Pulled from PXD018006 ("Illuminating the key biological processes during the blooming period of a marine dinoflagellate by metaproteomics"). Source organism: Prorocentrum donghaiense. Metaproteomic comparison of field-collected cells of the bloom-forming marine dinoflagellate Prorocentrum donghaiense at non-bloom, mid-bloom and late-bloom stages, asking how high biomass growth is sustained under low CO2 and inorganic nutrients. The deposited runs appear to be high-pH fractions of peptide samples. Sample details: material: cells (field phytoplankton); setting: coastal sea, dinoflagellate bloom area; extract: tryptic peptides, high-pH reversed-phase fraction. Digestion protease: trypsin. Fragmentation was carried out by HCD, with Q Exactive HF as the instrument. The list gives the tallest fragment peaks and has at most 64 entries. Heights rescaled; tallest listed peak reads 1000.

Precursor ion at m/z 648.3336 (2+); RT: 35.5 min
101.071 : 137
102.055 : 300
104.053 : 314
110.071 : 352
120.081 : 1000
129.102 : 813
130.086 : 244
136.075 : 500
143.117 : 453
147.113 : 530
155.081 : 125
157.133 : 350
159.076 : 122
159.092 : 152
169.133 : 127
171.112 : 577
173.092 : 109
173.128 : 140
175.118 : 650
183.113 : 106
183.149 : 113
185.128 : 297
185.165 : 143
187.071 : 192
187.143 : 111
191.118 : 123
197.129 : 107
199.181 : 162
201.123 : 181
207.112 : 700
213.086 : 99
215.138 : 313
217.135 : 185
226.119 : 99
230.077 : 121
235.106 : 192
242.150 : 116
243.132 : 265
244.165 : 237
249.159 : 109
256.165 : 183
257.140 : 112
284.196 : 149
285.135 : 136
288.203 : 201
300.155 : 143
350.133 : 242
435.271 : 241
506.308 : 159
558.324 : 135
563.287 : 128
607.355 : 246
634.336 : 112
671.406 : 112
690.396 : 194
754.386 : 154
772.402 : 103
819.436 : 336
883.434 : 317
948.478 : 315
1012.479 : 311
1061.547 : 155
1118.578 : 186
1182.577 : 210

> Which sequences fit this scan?
* IGLEEM(+15.99)TAFIR (confidence 0.99)

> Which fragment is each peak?
120.081 is imm(F) | 175.118 is y1 | 171.112 is b2 | 143.117 is a2 | 819.436 is y7-64 | 883.434 is y7 | 948.478 is y8-64 | 104.053 is imm(M) | 1012.479 is y8 | 102.055 is imm(E) | 607.355 is y5 | 435.271 is y3 | 1182.577 is y10 | 288.203 is y2 | 690.396 is y6-64 | 1118.578 is y10-64 | 506.308 is y4 | 754.386 is y6 | 284.196 is b3 | 300.155 is internal GLE | 563.287 is y9^2

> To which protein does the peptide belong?
Glycerol-3-phosphate dehydrogenase [NAD(+)] (PCOR1329_LOCUS10447, A0ABN9QEL8, Prorocentrum cordatum), residues 238 to 248 (not unique: other genes encoding it, 1).